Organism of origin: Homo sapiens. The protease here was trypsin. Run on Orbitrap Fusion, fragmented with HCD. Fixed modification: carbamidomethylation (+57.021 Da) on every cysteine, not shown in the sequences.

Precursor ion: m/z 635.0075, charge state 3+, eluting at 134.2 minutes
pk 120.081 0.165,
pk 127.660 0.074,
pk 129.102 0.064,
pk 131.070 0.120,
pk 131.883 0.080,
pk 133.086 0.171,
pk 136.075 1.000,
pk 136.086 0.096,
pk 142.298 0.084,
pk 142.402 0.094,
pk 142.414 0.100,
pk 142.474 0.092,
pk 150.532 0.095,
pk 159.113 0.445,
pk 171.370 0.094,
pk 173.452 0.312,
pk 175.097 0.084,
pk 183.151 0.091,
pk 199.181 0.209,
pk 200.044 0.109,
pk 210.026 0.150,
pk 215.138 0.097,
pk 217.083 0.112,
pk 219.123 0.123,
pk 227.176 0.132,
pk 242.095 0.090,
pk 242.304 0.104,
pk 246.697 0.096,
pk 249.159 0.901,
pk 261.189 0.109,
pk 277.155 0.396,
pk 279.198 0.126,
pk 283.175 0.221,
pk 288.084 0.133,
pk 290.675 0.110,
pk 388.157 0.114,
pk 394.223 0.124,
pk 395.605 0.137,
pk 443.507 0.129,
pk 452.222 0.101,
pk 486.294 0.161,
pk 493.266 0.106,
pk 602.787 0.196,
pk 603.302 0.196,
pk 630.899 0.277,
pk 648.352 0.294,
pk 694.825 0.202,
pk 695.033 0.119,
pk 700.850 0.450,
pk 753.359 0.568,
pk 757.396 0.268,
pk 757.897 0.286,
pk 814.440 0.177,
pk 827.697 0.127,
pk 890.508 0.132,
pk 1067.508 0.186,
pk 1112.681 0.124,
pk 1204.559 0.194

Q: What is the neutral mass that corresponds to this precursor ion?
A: 1902.001 Da = 3 × (m/z − 1.00728).

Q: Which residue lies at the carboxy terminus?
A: Residue: lysine (K).

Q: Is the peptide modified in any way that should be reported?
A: Yes, modified as follows: a SILAC label on K16.

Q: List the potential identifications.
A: YLILPVHSNIPMMDQK(+4.03)
Match probability: 99%

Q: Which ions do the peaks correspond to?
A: 136.075: immonium Y, 249.159: a(2), 753.359: y(6), 700.850: y(12)^2+, 277.155: b(2), 757.897: y(13)^2+ 13C, 757.396: y(13)^2+, 602.787: y(10)^2+, 1204.559: y(10), 1067.508: y(9), 279.198: y(2), 394.223: y(3), 452.222: int(HSNI)

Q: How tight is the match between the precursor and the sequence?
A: Error -2.0 ppm vs. calculated m/z 635.0088.

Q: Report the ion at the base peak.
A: Identity of m/z 136.075: immonium Y - the immonium ion of tyrosine.

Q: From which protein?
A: ATP-dependent RNA helicase DHX30 (DHX30, Q7L2E3), residues 699 to 714.

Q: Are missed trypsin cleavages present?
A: Count: 0.